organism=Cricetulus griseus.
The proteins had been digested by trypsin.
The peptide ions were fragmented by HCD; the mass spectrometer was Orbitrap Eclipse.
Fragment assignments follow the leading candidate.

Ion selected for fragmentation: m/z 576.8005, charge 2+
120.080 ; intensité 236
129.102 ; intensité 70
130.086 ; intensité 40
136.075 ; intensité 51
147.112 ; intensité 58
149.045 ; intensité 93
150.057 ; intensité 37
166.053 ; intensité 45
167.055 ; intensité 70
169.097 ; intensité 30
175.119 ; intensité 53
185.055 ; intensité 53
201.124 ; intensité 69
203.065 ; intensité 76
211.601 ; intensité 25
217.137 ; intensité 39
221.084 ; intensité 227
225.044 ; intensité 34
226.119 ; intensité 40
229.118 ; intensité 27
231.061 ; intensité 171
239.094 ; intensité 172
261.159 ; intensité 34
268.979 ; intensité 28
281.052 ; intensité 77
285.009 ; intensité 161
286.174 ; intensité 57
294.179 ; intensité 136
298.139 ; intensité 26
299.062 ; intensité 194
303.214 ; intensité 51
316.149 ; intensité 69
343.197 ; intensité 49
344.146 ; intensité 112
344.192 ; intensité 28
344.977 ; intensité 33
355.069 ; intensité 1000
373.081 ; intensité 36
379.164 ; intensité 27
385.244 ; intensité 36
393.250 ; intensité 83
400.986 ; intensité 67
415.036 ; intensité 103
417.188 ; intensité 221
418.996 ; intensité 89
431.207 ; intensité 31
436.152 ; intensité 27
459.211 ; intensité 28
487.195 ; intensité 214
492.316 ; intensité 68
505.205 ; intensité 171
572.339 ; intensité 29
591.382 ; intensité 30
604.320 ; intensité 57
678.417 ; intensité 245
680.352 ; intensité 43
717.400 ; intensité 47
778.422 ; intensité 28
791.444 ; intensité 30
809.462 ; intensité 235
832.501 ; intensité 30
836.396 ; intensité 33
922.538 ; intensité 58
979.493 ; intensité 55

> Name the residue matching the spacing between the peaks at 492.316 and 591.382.
The gap comes to 99.066. The residue that fits is valine (V), residue mass 99.068.

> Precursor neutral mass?
1151.586 Da, the result of (m/z minus 1.00728) times 2.

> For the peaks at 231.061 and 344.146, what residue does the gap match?
For a gap of 113.085, the match is leucine or isoleucine (L/I), with residue mass 113.084.

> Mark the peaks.
m/z 147.112: y1 +K
m/z 294.179: y2 +F
m/z 393.250: y3 +V
m/z 492.316: y4 +V
m/z 591.382: y5 +V
m/z 678.417: y6 +S
m/z 809.462: y7 +M
m/z 922.538: y8 +L
m/z 231.061: b2 +DD
m/z 344.146: b3 +L
m/z 129.102: y1-H2O
m/z 130.086: y1-NH3
m/z 791.444: y7-H2O
m/z 203.065: a2
m/z 316.149: a3
m/z 286.174: internal-SVV
m/z 385.244: internal-SVVV
m/z 120.080: imm(F)

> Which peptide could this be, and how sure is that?
DDLMSVVVFK (99%)

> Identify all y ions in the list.
y1, y2, y3, y4, y5, y6, y7 and y8.

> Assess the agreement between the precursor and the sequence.
Taking 576.8021 as the calculated m/z, the error equals -2.8 ppm.

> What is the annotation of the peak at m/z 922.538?
m/z 922.538 is identified as y8, representing the last 8 residues (LMSVVVFK), charge 1+.

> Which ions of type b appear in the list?
b2 and b3.